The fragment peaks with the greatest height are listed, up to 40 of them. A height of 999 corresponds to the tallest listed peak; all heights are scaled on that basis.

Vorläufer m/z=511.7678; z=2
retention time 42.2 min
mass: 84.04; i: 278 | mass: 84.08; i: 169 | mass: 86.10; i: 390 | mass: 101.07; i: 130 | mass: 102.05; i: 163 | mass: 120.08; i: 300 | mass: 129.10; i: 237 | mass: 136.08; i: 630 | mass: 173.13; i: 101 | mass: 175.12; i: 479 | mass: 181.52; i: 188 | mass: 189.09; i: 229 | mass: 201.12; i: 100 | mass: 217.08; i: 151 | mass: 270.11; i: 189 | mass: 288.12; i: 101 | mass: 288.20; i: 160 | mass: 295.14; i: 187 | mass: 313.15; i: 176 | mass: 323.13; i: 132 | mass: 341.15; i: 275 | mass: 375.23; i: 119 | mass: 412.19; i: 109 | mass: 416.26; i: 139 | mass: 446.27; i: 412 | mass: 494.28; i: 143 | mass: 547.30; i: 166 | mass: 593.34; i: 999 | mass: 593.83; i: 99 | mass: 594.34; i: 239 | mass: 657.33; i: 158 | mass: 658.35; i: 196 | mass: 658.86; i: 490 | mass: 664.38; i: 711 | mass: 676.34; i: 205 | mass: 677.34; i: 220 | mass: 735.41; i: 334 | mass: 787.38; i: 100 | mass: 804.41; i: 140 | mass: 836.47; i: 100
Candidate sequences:
1) EGTAAFASLR: 99%
Mods: none | Formula: C44H71N13O15 | Monoisotopic mass: 1021.5193 Da | Matched intensity: 54% | Bonds covered: 8 of 9 | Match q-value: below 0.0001 | Species: Toxoplasma gondii | Neutral mass: 1021.521 Da
Ions assigned: {"y5": 593.34, "y6": 664.38, "y1": 175.12, "y4": 446.27, "immonium L/I": 86.10, "y7": 735.41, "immonium F": 120.08, "immonium E-H2O": 84.04, "b4-H2O": 341.15, "b3-H2O": 270.11, "a1": 102.05, "y2": 288.20, "y3": 375.23, "b5-H2O": 412.19, "int SL-CO": 173.13, "b3": 288.12, "y8": 836.47, "int SL": 201.12}
Probable second peptide in the scan: GKEYSYQEMLQR [z=3] - y3 416.26, y4 547.30, y5 676.34, y6 804.41

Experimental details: The origin of the sample is Toxoplasma gondii ME49. Recorded for this sample: strain: ME49; extract: in-gel tryptic digest. Enzymatic digestion was performed using trypsin. Analysis was carried out on Orbitrap Eclipse.